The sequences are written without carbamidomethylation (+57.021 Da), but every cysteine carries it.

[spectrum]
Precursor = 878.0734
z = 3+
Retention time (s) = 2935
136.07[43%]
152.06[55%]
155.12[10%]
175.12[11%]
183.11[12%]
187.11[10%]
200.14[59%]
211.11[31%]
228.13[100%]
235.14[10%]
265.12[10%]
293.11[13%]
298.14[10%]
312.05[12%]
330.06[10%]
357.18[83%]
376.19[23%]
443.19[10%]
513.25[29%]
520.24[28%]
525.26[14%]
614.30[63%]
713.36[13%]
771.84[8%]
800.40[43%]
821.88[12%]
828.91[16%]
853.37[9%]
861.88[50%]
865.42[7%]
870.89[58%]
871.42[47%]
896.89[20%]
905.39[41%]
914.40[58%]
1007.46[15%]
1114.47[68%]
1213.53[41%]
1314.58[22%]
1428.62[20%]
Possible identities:
1. NLEYVSVSPTNNTVY(ph)ASVTHSNR, 99%
Chemical formula: C109H171N32O42P | Calculated mass: 2631.1966 Da | Intensity explained: 72% | Bond coverage: 17 of 22 | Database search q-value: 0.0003 | Taxon: Homo sapiens | Order not fixed by the main ion series: N1-L2, S6-V7, P9-T10, Y15-A16, S21-N22
Ions assigned: y1 = 175.12, internal VS = 187.11, a2 = 200.14, b2-NH3 = 211.11, b2 = 228.13, internal EY-CO = 265.12, internal EY = 293.11, b3 = 357.18, y3 = 376.19, y4 = 513.25, b4 = 520.24, y5 = 614.30, y6 = 713.36, y13^2+ = 771.84, y7 = 800.40, y15-H2O^2+ = 861.88, y15^2+ = 870.89, y16^2+ = 914.40, y18^2+ = 1007.46, y9 = 1114.47, y10 = 1213.53, y11 = 1314.58, y12 = 1428.62

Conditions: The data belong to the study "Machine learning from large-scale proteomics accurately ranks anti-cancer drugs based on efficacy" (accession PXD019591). Sample: Homo sapiens. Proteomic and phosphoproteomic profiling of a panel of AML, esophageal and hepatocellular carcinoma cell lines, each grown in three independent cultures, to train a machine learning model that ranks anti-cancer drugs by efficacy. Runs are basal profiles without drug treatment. Experimental condition: material: cancer cell line. For digestion, trypsin was used. The data come from Q Exactive Plus.